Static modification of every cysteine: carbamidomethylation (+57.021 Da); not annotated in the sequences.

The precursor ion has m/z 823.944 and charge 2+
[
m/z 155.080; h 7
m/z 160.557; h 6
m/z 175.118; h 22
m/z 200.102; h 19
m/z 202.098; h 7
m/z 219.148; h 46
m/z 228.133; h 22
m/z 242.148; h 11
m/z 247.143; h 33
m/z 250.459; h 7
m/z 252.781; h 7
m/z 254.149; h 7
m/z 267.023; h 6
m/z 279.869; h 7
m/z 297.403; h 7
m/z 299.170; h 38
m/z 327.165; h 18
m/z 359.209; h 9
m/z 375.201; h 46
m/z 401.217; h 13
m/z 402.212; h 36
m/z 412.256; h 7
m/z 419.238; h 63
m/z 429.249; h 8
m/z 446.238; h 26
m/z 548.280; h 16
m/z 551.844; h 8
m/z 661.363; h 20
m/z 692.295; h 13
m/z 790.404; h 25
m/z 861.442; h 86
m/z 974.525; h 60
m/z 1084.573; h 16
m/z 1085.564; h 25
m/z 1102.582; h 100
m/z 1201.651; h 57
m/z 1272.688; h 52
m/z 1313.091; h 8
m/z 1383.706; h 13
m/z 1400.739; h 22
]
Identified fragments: 175.118 is y1, 419.238 is y3, 548.280 is y4, 661.363 is y5, 790.404 is y6, 861.442 is y7, 974.525 is y8, 1102.582 is y9, 1201.651 is y10, 1272.688 is y11, 1400.739 is y12, 247.143 is b2, 375.201 is b3, 446.238 is b4, 402.212 is y3-NH3, 1084.573 is y9-H2O, 1085.564 is y9-NH3, 219.148 is a2, 200.102 is int(QA), 228.133 is int(VQ), 242.148 is int(QI), 299.170 is int(VQA), 412.256 is int(AVQI)
Shortlist:
- FVQAVQIAEIEPFR: almost certain, 99%
Modified residues: none
Formula: C77H119N19O21
Calculated mass: 1645.8828 Da
Intensity explained: 85%
Bonds covered: 11 of 13
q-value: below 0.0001

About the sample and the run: The sample is from Flavobacterium johnsoniae UW101. Experimental condition: strain: UW101; material: soluble fraction; extract: SDS-PAGE gel bands, trypsin digest. Peptides were generated by digestion with trypsin. Spectra were acquired on Orbitrap Fusion Lumos.